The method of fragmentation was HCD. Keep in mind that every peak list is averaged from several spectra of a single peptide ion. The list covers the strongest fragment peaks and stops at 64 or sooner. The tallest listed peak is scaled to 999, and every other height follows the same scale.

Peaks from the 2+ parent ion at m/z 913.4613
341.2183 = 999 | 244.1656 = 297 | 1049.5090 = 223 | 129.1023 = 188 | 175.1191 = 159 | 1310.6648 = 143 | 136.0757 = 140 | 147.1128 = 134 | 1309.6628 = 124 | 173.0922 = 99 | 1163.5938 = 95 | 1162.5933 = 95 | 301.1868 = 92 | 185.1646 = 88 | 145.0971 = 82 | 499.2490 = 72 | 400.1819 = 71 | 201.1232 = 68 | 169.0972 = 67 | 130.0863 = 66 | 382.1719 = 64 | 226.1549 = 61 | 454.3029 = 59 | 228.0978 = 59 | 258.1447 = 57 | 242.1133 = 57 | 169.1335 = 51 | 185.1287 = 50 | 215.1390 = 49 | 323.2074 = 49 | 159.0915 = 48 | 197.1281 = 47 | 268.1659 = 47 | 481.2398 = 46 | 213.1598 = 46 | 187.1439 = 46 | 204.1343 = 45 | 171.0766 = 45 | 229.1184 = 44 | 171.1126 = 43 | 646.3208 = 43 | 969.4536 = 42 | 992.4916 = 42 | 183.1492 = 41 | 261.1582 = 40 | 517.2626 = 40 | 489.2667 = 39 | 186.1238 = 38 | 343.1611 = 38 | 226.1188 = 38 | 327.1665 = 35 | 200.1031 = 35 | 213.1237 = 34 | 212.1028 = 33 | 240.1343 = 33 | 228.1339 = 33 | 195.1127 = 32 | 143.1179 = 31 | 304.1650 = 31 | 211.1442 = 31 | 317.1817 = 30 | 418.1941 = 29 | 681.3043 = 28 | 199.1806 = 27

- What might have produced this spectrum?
  TASTGVFLGC(cam)SGYALPPK
Probability: 99%
Runners-up: none close

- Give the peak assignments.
  y1 147.1128; y2 244.1656; y3 341.2183; y4 454.3029; y9 992.4916; y10 1049.5090; y11 1162.5933; y12 1309.6628; b2 173.0922; b5 418.1941; b6 517.2626; y1-H2O 129.1023; y1-NH3 130.0863; y2-H2O 226.1549; y3-H2O 323.2074; b3-H2O 242.1133; b4-H2O 343.1611; b5-H2O 400.1819; b6-H2O 499.2490; b7-H2O 646.3208; a2 145.0971; a6 489.2667; internal LG-CO 143.1179; internal LG 171.1126; internal LP-CO 183.1492; internal AL 185.1287; internal PP 195.1127; internal LP 211.1442; internal TGV-H2O 240.1343; internal TGV 258.1447; internal FL 261.1582; internal GVF 304.1650; imm Y 136.0757; y11 13C 1163.5938; y12 13C 1310.6648

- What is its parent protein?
  DNA topoisomerase 1 (topA, P06612), residues 610 to 627.